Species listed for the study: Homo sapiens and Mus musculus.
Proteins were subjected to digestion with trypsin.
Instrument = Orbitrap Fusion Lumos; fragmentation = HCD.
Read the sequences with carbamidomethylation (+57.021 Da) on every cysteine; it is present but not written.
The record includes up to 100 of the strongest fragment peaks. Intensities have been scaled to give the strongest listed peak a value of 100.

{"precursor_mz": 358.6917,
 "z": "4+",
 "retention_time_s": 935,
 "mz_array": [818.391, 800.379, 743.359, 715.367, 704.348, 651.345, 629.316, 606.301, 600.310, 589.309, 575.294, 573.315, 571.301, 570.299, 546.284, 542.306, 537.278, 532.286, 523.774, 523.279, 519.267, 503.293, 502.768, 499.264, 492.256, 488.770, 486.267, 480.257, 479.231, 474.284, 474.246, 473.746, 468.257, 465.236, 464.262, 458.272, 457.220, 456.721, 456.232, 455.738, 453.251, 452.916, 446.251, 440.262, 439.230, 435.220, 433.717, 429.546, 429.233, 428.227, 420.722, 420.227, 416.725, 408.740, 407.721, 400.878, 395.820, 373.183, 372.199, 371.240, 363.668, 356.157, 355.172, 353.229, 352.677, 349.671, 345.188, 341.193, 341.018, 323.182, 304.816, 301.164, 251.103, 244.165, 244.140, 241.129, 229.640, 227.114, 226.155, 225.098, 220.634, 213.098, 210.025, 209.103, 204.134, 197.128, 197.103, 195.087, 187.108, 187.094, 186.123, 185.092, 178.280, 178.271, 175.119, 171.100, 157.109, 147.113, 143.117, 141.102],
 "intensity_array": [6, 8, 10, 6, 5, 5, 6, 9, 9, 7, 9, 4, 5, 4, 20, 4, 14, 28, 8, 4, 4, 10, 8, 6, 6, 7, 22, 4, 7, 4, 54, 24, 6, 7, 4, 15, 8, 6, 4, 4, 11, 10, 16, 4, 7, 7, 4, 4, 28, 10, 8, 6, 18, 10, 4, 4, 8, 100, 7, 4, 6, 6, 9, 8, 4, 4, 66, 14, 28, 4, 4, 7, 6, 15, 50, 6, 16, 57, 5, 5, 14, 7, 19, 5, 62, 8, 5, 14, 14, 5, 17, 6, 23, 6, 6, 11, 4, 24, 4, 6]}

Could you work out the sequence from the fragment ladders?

The precursor has m/z 358.6917 and charge 4+, which gives a neutral mass of 1430.738 Da.

y series, C-terminal residue first, counted from water plus a proton (19.018):
y1 147.113: +128.095 = K
y2 204.134: +57.021 = G
y3 341.193: +137.059 = H
y4 428.227: +87.034 = S
y5 575.294: +147.067 = F
End of the y ladder to MH+: 856.45 = a stretch of undetermined residues

In the b series, reading runs from the N-terminus and begins at a proton (1.007):
b2 244.140: +243.133 = a gap that fits D + K, or R + S (order open)
b3 373.183: +129.043 = E
b4 486.267: +113.084 = L/I
b5 600.310: +114.043 = N

Joining the ladders at b 600.310 and y 575.294: 257.15 = a gap that fits E + K, or R + T (order open)

Putting the steps together: [243.133]ELN[257.15]FSHGK. This is not a full sequence. Leu and Ile weigh the same, so both are written L.

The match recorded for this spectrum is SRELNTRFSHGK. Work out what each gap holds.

243.133 Da is SR, whose residues add up to 243.133.
257.15 Da is TR, whose residues add up to 257.149.
Calculated mass 1430.738 Da; observed 1430.738 Da.

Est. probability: 99%
Peak identities: b3 373.183, a3 345.188, y2 204.134, b2-NH3 227.114, b2 244.140, b7²⁺ 429.233, y1 147.113, y8²⁺ 473.746, b4 486.267, b9²⁺ 546.284, y7²⁺ 416.725, y2-H2O 186.123, a4 458.272, y3 341.193, int. HG 195.087, y2-NH3 187.108, b9-H2O²⁺ 537.278, y3²⁺ 171.100, y4 428.227, y5 575.294, b5 600.310, b10-NH3²⁺ 606.301, b3-H2O 355.172, b8²⁺ 502.768, b7-NH3²⁺ 420.722, int. NTR 372.199, y8-NH3²⁺ 465.236, b7-H2O²⁺ 420.227, b4-H2O 468.257, int. TRFS 492.256, b3-NH3 356.157, int. SH 225.098, b3²⁺ 187.094, int. SH-CO 197.103, int. NTRF 519.267, y3-H2O 323.182, y7-H2O²⁺ 407.721